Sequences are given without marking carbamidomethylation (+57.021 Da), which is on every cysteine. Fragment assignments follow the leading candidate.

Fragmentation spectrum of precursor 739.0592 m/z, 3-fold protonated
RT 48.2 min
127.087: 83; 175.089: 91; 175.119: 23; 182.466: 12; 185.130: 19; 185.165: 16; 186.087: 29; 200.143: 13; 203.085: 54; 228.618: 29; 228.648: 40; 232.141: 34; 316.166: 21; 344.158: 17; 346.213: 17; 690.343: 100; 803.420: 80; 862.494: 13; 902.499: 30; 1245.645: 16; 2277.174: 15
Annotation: 690.343 is y6 | 175.089 is a2 | 803.420 is y7 | 203.085 is b2 | 232.141 is y2 | 902.499 is y8 | 186.087 is int(GQ) | 175.119 is y1 | 316.166 is b3 | 185.130 is int(IA) | 344.158 is int(TGGQ) | 1245.645 is y12
Ranking: {"AMLEDIAILTGGQVISEELGR": 0.90}
Modified residues: none; Chemical formula: C95H163N25O33S; Calculated mass: 2214.1566 Da; Precursor error: -0.4 ppm

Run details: Digestion enzyme: trypsin. The fragmentation method was HCD, and the measurements were made on Q Exactive HF.